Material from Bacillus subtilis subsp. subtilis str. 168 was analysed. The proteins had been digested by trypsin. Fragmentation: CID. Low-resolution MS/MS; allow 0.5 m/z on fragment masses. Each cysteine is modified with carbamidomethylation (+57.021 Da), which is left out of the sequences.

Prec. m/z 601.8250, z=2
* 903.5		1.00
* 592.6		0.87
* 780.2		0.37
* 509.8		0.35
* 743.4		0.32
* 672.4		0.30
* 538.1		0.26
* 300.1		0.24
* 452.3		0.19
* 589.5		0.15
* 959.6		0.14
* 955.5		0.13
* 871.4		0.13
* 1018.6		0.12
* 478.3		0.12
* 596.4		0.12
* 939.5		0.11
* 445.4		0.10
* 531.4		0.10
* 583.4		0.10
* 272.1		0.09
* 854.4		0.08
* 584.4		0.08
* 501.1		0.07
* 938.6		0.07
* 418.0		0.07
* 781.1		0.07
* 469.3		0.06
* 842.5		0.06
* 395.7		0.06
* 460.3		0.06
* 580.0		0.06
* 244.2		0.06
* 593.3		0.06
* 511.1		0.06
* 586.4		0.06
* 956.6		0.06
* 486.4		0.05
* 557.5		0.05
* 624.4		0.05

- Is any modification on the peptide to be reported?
  The answer is no.

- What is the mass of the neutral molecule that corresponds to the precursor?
  In daltons, 1201.635, from (m/z − 1.00728) × 2.

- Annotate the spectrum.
  244.2	y2
460.3	b4
469.3	y4-NH3
486.4	y4
509.8	y9 2+
531.4	b5
592.6	precursor-H2O 2+
672.4	y6
743.4	y7
854.4	y8-NH3
871.4	y8
959.6	b9
1018.6	y9

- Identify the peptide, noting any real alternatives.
  IAFQAGEELPK (confidence 0.99)

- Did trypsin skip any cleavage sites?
  No missed cleavages.

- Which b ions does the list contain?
  b4, b5 and b9.

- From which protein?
  Lichenan permease IIC component (licC, P46317), residues 275 to 285.